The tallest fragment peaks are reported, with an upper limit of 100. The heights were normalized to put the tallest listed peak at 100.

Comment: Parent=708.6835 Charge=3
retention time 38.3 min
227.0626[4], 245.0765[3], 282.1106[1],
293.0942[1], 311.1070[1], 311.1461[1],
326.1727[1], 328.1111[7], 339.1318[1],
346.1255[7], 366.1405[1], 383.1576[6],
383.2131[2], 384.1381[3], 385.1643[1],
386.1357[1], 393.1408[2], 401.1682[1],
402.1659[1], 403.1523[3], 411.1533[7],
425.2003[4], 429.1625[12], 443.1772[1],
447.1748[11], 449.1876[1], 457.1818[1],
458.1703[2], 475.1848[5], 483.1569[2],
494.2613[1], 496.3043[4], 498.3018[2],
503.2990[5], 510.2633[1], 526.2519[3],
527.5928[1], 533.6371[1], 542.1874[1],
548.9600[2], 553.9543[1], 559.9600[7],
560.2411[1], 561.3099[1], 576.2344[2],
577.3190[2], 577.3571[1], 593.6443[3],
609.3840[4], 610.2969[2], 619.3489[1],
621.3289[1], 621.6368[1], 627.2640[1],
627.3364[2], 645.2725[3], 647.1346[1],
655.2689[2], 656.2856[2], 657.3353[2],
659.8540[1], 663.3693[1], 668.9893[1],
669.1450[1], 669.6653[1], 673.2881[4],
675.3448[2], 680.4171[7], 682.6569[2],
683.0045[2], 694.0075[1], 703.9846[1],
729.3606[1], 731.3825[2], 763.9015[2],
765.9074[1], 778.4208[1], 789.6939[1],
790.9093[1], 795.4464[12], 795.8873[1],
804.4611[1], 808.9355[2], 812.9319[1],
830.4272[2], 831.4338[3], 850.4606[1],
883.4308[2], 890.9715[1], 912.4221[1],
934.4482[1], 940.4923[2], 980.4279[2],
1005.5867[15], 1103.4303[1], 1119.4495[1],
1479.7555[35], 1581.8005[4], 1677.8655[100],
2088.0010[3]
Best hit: EDTTPTPETM(ox)PLDALIAHR [confident]
PTMs: oxidation on M10
Theoretical neutral mass: 2123.0205 Da
Explained intensity: 68%
Bond coverage: 12 of 18
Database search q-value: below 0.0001
Protein match: 2-oxoacid ferredoxin oxidoreductase Vor (vor, A0A0H3CCR2)
Residues: 926-944
Interpreted peaks: 1677.8655: y15; 1479.7555: y13; 1005.5867: y9; 429.1625: b4-H2O; 795.4464: y7; 447.1748: b4; 328.1111: b3-H2O; 680.4171: y6; 346.1255: b3; 475.1848: int PETM(ox); 503.2990: y9²⁺; 609.3840: y5; 227.0626: b2-H2O; 425.2003: int PTPE; 496.3043: y4; 673.2881: int PTPETM(ox); 593.6443: y16³⁺; 645.2725: b6; 526.2519: int PTPET; 245.0765: b2; 627.3364: y11²⁺; 830.4272: y15-H2O²⁺; 940.4923: y17²⁺; 383.2131: y3; 731.3825: y13-H2O²⁺; 790.9093: y14²⁺; 627.2640: b6-H2O; 778.4208: y7-NH3; 1119.4495: b10; 326.1727: int PLD

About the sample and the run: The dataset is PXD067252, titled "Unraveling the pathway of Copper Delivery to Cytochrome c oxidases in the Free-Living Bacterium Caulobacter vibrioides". The sample was obtained from Caulobacter vibrioides NA1000. Conditions of this sample: strain: NA1000; material: whole cells. The proteins had been digested by trypsin. Source instrument: timsTOF Pro.